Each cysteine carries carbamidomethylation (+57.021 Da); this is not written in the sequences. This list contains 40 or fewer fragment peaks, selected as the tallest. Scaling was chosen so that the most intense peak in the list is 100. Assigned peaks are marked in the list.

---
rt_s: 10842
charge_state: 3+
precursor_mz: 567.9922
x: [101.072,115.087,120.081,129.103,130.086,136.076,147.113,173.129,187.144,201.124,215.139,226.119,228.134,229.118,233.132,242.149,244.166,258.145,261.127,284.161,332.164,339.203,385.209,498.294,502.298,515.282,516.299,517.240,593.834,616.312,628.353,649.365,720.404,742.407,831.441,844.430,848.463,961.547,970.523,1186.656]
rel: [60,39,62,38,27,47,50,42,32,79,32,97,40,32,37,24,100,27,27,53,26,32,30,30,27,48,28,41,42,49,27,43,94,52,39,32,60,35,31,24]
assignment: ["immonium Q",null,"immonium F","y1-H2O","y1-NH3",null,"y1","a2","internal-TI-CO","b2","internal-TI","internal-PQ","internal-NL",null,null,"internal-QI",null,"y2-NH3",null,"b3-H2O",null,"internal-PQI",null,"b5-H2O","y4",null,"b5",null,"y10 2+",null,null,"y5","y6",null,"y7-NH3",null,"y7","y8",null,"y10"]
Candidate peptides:
1. ISTITPQIQAFNLQK	confident
Modifications: none | Elemental formula: C77H128N20O23 | Precursor mass error: +5.1 ppm | Protein's organism: Homo sapiens | Observed mass: 1700.955 Da

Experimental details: The sample is from Homo sapiens. Conditions of this sample: material: cell line; strain: TOV112DR. The proteins had been digested by trypsin. For these spectra the fragmentation method was HCD.